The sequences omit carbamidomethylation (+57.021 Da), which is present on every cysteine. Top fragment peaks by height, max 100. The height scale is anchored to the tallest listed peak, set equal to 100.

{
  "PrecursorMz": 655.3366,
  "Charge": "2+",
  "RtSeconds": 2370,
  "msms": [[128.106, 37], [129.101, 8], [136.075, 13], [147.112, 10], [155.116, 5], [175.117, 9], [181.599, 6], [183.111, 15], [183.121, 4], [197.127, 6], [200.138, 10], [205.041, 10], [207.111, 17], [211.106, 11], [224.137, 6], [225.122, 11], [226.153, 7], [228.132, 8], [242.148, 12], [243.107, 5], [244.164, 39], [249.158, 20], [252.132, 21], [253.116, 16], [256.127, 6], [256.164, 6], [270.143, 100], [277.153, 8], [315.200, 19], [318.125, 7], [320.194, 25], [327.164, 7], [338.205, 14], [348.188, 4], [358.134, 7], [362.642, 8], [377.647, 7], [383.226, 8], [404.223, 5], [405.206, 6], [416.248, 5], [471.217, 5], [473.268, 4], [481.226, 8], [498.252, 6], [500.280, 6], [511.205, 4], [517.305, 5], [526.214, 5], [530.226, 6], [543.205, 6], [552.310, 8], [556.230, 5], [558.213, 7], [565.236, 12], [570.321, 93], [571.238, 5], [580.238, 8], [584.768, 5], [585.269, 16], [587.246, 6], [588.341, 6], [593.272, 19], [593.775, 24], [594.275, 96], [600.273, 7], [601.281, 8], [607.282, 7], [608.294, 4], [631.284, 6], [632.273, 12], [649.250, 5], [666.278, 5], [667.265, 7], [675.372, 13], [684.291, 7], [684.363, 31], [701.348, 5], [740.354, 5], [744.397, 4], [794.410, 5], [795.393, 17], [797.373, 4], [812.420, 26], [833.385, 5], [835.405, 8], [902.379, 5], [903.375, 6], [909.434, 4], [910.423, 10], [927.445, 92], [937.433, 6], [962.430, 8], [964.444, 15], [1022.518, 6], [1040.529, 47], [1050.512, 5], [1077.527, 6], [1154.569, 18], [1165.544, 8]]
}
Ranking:
1. (ac)-LNIDQNPGTAPK: 0.35
2. other: 0.65
Peak labels: 128.106 (a1), 129.101 (y1-H2O), 147.112 (y1), 200.138 (internal NI-CO), 226.153 (y2-H2O), 228.132 (internal NI), 242.148 (a2), 243.107 (internal QN), 244.164 (y2), 252.132 (b2-H2O), 253.116 (b2-NH3), 256.127 (internal PGT), 270.143 (b2), 277.153 (y6-NH3++), 315.200 (y3), 327.164 (internal PGTA), 358.134 (internal DQN), 383.226 (b3), 416.248 (y4), 471.217 (internal NIDQ), 473.268 (y5), 481.226 (b4-NH3), 498.252 (b4), 552.310 (y6-H2O), 570.321 (y6), 608.294 (b5-H2O), 684.363 (y7), 740.354 (b6), 794.410 (y8-H2O), 795.393 (y8-NH3), 812.420 (y8), 909.434 (y9-H2O), 910.423 (y9-NH3), 927.445 (y9), 1022.518 (y10-H2O), 1040.529 (y10), 1154.569 (y11)

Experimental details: Proteins were digested with trypsin. Spectra were recorded on Orbitrap Fusion Lumos using HCD fragmentation.